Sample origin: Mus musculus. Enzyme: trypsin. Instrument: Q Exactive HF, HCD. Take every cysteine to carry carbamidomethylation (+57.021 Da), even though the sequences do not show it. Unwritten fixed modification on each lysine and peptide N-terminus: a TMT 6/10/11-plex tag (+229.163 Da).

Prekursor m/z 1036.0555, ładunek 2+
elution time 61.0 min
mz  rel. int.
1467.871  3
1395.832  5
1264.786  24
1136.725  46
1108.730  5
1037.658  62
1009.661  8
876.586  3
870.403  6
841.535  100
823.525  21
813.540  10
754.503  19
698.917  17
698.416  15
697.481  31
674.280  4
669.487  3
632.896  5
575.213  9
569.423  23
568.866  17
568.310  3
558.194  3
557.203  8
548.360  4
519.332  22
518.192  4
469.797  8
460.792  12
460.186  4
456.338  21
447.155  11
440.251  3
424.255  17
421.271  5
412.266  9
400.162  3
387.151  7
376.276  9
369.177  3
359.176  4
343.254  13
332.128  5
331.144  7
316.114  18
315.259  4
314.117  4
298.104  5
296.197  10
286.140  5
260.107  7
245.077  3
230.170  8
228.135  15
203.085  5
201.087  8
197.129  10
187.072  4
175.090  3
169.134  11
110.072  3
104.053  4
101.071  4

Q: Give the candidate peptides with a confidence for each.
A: IILQGSPVVQMAEDAVDG 99%

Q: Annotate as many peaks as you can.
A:
- Q immonium, 101.071
- M immonium, 104.053
- internal PV-CO, 169.134
- internal MA-CO, 175.090
- internal DA, 187.072
- internal PV, 197.129
- internal AE, 201.087
- internal MA, 203.085
- internal VQ, 228.135
- whole tag, 230.170
- internal ED, 245.077
- internal QM, 260.107
- internal DAV, 286.140
- internal PVV, 296.197
- internal AED-H2O, 298.104
- internal MAE-H2O, 314.117
- a1, 315.259
- internal AED, 316.114
- internal QMA, 331.144
- internal MAE, 332.128
- b1, 343.254
- internal VQM, 359.176
- internal AEDA, 387.151
- internal PVVQ, 424.255
- internal MAED, 447.155
- b2, 456.338
- internal QMAE, 460.186
- b3, 569.423
- a4, 669.487
- b4, 697.481
- b5, 754.503
- a6, 813.540
- b6-H2O, 823.525
- b6, 841.535
- a8, 1009.661
- b8, 1037.658
- a9, 1108.730
- b9, 1136.725
- b10, 1264.786
- b11, 1395.832